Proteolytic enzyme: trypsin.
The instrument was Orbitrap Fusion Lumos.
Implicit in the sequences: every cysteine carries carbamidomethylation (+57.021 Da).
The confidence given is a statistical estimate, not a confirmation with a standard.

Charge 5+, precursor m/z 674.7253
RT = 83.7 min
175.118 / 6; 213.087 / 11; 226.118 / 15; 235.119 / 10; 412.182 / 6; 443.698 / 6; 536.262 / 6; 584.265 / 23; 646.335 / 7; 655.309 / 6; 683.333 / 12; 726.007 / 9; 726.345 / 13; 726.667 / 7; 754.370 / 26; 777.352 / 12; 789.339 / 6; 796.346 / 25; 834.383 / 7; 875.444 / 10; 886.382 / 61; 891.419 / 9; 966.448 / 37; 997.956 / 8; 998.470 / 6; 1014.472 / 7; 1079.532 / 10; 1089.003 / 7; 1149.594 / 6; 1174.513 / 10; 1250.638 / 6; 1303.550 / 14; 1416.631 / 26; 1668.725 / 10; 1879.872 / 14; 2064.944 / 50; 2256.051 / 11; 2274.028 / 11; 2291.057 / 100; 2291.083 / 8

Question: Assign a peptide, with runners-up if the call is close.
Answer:
* AVPHMFAPDIPQADVINHLECKPDTTHCR - 99%

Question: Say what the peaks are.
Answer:
2291.057	y19
886.382	y7
966.448	b9
1416.631	y11
754.370	b7
584.265	internal PHMFA
226.118	internal PQ
1303.550	y10
1879.872	y15
777.352	y12^2+
683.333	b6
2274.028	y19-NH3
213.087	internal PD
235.119	internal PH
1079.532	b10
1174.513	y9
997.956	y16^2+
834.383	y13^2+
1014.472	y8
1089.003	y18-NH3^2+
536.262	b5
412.182	internal PQAD
789.339	y6
443.698	y7^2+
175.118	y1

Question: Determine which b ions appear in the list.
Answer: b5, b6, b7, b9 and b10.

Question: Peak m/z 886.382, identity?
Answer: m/z 886.382 = y7; the last 7 residues (PDTTHCR), charge 1+.

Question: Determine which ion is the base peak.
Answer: m/z 2291.057 corresponds to y19, i.e. the last 19 residues (PQADVINHLECKPDTTHCR), charge 1+.

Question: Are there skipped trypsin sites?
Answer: No site was missed.